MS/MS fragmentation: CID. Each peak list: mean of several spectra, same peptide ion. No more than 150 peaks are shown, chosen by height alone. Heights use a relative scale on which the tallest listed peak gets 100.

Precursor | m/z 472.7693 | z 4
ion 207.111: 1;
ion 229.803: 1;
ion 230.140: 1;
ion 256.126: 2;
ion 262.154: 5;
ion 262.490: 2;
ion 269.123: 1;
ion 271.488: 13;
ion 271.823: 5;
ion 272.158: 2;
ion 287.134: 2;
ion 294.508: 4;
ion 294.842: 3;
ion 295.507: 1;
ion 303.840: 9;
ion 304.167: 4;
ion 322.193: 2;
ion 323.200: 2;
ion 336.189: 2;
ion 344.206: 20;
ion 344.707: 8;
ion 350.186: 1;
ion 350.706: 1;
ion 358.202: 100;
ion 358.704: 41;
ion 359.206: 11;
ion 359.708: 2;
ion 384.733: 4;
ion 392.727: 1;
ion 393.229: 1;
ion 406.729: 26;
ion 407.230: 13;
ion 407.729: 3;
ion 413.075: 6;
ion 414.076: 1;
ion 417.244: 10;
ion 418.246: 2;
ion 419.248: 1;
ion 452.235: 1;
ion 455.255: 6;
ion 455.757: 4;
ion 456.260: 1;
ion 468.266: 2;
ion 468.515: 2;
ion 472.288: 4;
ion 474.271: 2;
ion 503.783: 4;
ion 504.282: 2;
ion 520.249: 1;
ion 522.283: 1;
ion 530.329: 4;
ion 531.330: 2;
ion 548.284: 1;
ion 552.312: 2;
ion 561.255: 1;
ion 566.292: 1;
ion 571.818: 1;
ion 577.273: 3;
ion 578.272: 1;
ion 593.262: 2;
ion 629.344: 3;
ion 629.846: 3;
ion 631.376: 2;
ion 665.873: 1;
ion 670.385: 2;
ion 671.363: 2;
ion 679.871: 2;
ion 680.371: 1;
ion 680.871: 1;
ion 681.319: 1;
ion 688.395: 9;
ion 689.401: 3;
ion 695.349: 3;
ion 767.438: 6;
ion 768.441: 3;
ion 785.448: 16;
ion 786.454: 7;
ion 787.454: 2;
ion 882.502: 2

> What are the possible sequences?
1. SFRRPAPPPPPGTIIER [firm]

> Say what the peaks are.
a2 at 207.111, int. PGT at 256.126, b7^3 at 271.488, b7^3 isotope at 271.823, int. GTI at 272.158, y2-17 at 287.134, b8^3 at 303.840, b9^3 at 336.189, b6^2 at 358.202, b6^2 isotope at 358.704, b6^2 2nd isotope at 359.206, b6^2 3rd isotope at 359.708, b7^2 at 406.729, b7^2 isotope at 407.230, b7^2 2nd isotope at 407.729, y3 at 417.244, y3 isotope at 418.246, y3 2nd isotope at 419.248, b8^2 at 455.255, b8^2 isotope at 455.757, b8^2 2nd isotope at 456.260, precursor-18^4 at 468.266, precursor-17^4 at 468.515, b9^2 at 503.783, b9^2 isotope at 504.282, y4 at 530.329, y4 isotope at 531.330, b10^2 at 552.312, b12^2 at 629.344, b12^2 isotope at 629.846, y5 at 631.376, y6-18 at 670.385, b13^2 at 679.871, b13^2 isotope at 680.371, b13^2 2nd isotope at 680.871, y6 at 688.395, y6 isotope at 689.401, y7-18 at 767.438, y7-18 isotope at 768.441, y7 at 785.448, y7 isotope at 786.454, y7 2nd isotope at 787.454, y8 at 882.502

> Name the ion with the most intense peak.
The signal at m/z 358.202 is annotated b6^2: the first 6 residues (SFRRPA), charge 2+.